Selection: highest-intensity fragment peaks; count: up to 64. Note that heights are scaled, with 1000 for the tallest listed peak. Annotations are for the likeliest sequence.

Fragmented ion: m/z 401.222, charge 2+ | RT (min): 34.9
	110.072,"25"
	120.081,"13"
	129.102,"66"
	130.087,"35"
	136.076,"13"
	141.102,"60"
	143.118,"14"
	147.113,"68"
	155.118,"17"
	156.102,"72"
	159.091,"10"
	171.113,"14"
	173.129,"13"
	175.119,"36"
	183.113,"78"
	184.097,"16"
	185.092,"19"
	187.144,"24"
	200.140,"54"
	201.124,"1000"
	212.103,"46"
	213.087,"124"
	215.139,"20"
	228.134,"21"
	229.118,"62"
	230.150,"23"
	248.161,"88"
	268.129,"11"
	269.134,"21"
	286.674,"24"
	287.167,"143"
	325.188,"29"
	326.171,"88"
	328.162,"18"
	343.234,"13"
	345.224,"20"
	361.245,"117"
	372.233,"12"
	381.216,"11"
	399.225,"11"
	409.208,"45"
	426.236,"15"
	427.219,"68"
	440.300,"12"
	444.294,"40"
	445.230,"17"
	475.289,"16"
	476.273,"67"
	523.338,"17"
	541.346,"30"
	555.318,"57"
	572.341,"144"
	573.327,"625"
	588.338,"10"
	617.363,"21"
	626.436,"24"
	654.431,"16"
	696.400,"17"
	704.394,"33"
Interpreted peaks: 147.113 -> y_1; 248.161 -> y_2; 361.245 -> y_3; 476.273 -> y_4; 573.327 -> y_5; 287.167 -> y_5^2+; 229.118 -> b_2; 326.171 -> b_3; 129.102 -> y_1-H2O; 130.087 -> y_1-NH3; 230.150 -> y_2-H2O; 343.234 -> y_3-H2O; 555.318 -> y_5-H2O; 201.124 -> a_2; 185.092 -> int(PN[Deamidated]-CO); 187.144 -> int(LT-CO); 213.087 -> int(PN[Deamidated]); 215.139 -> int(LT); 427.219 -> int(PN[Deamidated]LT)
Peptide: DIPN[Deamidated]LTK, confident
Elemental formula: C35H60N8O13
Theoretical neutral mass: 800.4280 Da
Intensity explained: 71%
Protein: Fanconi anemia group M protein (FANCM, Q8IYD8)
Residues: 325-331
Taxon: Homo sapiens
Observed mass: 800.429 Da

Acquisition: Material from Homo sapiens was analysed. The digesting enzyme was trypsin. Spectra were acquired by HCD fragmentation.